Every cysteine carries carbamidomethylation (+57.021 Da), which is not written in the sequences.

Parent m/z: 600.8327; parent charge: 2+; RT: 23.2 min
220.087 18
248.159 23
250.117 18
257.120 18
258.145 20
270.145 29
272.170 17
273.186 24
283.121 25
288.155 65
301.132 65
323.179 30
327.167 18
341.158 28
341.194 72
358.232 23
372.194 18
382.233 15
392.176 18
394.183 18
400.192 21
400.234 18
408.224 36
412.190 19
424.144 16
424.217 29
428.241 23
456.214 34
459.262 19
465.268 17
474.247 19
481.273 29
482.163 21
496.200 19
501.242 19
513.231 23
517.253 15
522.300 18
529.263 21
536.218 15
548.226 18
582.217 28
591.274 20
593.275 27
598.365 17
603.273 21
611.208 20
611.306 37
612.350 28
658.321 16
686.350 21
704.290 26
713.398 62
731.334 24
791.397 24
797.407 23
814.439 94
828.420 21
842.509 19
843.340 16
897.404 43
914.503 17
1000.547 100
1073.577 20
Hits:
1) SLSVTTASLHGK (99%)
Formula: C51H89N15O18 | Precursor error: -0.1 ppm | Intensity explained: 26% | Bond coverage: 6 of 11 | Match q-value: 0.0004 | Protein match: CBS domain-containing protein CBSCBSPB1 (CBSCBSPB1, Q9FMV3) | Species: Arabidopsis thaliana | Stretches of unproven order: S1-L2, A7-L9, H10-K12
Annotation:
270.145,b3-18
288.155,b3
341.194,y3
612.350,y6
713.398,y7
814.439,y8
1000.547,y10

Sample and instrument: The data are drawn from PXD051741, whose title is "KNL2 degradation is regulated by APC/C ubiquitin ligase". organism=Arabidopsis thaliana. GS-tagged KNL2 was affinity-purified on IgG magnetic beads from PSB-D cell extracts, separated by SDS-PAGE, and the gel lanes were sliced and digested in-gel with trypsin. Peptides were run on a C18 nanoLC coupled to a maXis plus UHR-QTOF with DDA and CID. Enzymatic digestion was performed using trypsin. The data come from maXis.